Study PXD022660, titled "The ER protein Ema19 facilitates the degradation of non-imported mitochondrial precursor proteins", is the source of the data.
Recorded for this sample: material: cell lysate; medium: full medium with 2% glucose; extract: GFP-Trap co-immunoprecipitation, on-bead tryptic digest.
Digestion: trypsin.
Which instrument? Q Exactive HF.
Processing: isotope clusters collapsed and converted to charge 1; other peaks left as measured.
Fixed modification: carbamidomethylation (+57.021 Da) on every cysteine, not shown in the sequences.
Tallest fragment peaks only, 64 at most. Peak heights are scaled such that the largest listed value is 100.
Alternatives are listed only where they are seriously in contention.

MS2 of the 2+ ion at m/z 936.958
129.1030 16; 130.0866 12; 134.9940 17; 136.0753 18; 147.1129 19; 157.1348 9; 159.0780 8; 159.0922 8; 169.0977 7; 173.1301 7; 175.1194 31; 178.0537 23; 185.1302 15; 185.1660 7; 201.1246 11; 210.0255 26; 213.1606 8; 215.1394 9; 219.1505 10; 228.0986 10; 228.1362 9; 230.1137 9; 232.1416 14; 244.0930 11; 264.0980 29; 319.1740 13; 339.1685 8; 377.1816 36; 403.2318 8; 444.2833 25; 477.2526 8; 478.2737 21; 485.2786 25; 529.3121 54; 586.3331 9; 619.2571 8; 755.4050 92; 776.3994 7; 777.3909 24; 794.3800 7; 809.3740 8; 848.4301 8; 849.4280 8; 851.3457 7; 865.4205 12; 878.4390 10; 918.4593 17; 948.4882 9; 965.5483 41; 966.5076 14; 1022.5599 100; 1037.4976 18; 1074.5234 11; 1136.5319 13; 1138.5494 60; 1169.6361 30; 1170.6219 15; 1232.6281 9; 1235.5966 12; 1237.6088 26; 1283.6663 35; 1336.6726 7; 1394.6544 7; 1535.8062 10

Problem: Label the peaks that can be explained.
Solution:
175.1194 → y1 +R
232.1416 → y2 +G
319.1740 → y3 +S
529.3121 → y5 +PL
755.4050 → y7 +PE
965.5483 → y9 +PL
1022.5599 → y10 +G
1169.6361 → y11 +F
1283.6663 → y12 +N
159.0780 → b2 +GT
851.3457 → b8
228.0986 → b3-H2O

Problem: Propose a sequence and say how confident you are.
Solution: GTSDTQNFGPLPEPLSGR
Est. probability: 0.99
Alternative assignments: none

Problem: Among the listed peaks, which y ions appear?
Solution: y1, y2, y3, y5, y7, y9, y10, y11 and y12.

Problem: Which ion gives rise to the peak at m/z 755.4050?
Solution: That's y7 at m/z 755.4050, in other words the last 7 residues (PEPLSGR), charge 1+.